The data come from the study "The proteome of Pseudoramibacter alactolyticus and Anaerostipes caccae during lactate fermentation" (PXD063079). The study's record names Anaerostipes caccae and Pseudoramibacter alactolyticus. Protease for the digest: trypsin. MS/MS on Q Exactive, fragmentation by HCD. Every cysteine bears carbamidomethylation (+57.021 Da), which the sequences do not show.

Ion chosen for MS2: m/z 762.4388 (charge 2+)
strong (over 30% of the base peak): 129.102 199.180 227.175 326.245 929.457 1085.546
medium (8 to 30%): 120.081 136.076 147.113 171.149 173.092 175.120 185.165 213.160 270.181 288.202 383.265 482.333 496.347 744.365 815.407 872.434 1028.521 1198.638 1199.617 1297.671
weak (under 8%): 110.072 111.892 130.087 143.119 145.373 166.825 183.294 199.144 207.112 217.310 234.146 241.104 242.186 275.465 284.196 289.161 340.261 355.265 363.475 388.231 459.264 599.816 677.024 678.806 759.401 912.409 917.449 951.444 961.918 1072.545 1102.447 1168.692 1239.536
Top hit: ILVIGVGGAGNNAVNR (prob. 99%)
Mods: none
Elemental formula: C65H114N22O20
Error: +3.3 ppm
Cleavages seen: 12 of 15
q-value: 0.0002
From protein: Cell division protein FtsZ (ftsZ, B0M8Y3)
Residues: 11-26
Protein's organism: Anaerostipes caccae
Neutral mass: 1522.863 Da
Residues whose order the peaks leave open: G10-N12
Interpreted peaks: 175.120 = y1+, 185.165 = LV-CO internal, 199.180 = a2+, 213.160 = LV internal, 227.175 = b2+, 270.181 = VIG internal, 289.161 = y2+, 326.245 = b3+, 383.265 = LVIG internal, 388.231 = y3+, 459.264 = y4+, 496.347 = b5+, 599.816 = y13++, 744.365 = y7+, 815.407 = y8+, 872.434 = y9+, 929.457 = y10+, 1028.521 = y11+, 1085.546 = y12+, 1198.638 = y13+